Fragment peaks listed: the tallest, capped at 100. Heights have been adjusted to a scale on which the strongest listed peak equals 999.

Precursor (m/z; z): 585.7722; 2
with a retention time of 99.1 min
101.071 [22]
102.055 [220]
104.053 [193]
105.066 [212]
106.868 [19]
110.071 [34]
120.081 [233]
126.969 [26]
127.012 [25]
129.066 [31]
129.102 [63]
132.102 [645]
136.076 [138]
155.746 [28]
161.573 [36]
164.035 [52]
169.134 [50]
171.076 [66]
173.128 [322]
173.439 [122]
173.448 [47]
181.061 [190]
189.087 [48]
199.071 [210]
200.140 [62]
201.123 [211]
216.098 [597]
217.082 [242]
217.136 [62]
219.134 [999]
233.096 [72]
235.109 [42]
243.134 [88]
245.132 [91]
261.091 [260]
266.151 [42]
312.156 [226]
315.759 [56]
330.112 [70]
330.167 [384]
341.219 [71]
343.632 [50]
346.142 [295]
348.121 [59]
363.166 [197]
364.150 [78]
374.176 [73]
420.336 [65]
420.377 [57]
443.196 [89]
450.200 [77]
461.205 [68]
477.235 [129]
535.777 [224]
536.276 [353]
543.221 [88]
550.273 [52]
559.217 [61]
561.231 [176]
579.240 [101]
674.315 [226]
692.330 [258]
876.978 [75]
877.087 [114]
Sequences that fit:
#1 SQFSELMESL	near certain
PTMs: none
Theoretical neutral mass: 1169.5274 Da
Intensity explained: 67%
Bond coverage: 7 of 9
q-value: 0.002
From protein: Forkhead box protein J2 (FOXJ2, Q9P0K8)
Residues: 439-448
Species: Homo sapiens
Measured neutral mass: 1169.530 Da
Residues whose order the peaks leave open: S1-Q2, M7-E8
Identified fragments: 101.071 = Imm-Q; 102.055 = Imm-E; 104.053 = Imm-M; 120.081 = Imm-F; 132.102 = y(1); 189.087 = SE-CO internal; 199.071 = b(2)-NH3; 201.123 = y(2)-H2O; 216.098 = b(2); 217.082 = SE internal; 217.136 = LM-CO internal; 219.134 = y(2); 233.096 = ME-CO internal; 235.109 = FS internal; 243.134 = EL internal; 245.132 = LM internal; 261.091 = ME internal; 330.112 = MES-H2O internal; 330.167 = y(3)-H2O; 346.142 = b(3)-NH3; 348.121 = MES internal; 363.166 = b(3); 364.150 = FSE internal; 374.176 = ELM internal; 450.200 = b(4); 461.205 = y(4)-H2O; 477.235 = FSEL internal; 561.231 = b(5)-H2O; 579.240 = b(5); 674.315 = b(6)-H2O; 692.330 = b(6)

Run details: Taxonomy: Homo sapiens. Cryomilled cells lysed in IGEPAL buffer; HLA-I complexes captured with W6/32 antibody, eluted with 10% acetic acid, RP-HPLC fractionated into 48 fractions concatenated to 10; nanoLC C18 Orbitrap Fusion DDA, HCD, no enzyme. Which protease was used? None; the peptides were measured undigested. What were the spectra measured on? Orbitrap Fusion.